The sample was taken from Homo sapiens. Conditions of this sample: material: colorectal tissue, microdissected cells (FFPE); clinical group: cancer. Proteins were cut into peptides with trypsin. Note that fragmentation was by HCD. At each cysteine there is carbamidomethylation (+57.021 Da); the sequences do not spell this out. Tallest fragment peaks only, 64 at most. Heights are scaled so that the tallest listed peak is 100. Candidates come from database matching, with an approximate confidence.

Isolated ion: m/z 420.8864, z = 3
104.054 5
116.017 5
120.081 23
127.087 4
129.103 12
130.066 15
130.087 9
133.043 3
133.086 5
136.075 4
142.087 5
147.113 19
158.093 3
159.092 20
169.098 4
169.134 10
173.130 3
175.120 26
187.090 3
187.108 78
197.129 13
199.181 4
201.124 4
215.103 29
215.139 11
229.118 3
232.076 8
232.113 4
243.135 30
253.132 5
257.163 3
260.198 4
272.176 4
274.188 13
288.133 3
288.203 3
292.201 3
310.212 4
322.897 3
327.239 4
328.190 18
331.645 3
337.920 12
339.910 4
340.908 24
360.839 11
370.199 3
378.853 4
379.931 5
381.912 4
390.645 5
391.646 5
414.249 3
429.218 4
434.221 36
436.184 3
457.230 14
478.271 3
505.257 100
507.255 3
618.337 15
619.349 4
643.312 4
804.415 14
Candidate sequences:
1. DVLEWIACVR (confidence 99%)
Formula: C56H89N15O16S; Precursor error: +3.3 ppm; Matched intensity: 61%; Bond coverage: 8 of 9; From protein: Prolyl endopeptidase (PREP, P48147); Location: 336-345; Protein's organism: Homo sapiens
Assignments: 175.120 y1; 274.188 y2; 434.221 y3; 505.257 y4; 253.132 y4(2+); 618.337 y5; 804.415 y6; 215.103 b2; 328.190 b3; 457.230 b4; 643.312 b5; 158.093 y1-NH3; 257.163 y2-NH3; 187.108 a2; 215.139 LE-CO internal; 232.076 AC internal; 243.135 LE internal; 429.218 LEW internal; 133.043 C(cam) immonium; 159.092 W immonium